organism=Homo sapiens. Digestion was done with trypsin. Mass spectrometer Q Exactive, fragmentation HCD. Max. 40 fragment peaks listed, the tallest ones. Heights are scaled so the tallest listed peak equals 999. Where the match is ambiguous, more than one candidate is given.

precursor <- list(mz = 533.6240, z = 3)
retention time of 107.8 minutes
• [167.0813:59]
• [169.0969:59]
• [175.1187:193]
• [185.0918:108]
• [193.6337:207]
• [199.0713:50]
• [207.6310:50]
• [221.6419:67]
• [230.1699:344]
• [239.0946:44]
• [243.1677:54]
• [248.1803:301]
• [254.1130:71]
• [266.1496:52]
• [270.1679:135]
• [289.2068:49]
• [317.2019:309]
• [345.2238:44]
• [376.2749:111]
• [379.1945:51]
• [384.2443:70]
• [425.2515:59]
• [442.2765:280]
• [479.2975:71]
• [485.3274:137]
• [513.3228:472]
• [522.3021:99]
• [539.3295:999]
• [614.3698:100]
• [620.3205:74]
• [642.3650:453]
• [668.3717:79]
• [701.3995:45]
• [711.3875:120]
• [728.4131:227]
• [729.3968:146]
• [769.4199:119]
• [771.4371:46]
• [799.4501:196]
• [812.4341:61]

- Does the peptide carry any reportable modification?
  Yes, a TMT 6/10/11-plex tag on the N-terminus.

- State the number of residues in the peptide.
  13 residues in total.

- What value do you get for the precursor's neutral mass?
  1597.850 Da, where the mass equals 3 times (m/z − 1.00728).

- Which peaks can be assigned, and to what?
  175.12 = y1, 345.22 = y3, 442.28 = y4, 221.64 = y4(2+), 539.33 = y5, 270.17 = y5(2+), 668.37 = y6, 769.42 = y7, 317.20 = b1, 513.32 = b3, 642.37 = b4, 729.40 = b5, 425.25 = y4-NH3, 522.30 = y5-NH3, 711.39 = b5-H2O, 812.43 = b6-H2O, 289.21 = a1, 485.33 = a3, 614.37 = a4, 701.40 = a5, 169.10 = internal-PA, 266.15 = internal-PPA, 230.17 = whole tag

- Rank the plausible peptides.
  [+229.1629]-SPVESTTEPPAVR
Confidence: high, 99%

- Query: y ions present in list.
  y1, y3, y4, y5, y6 and y7.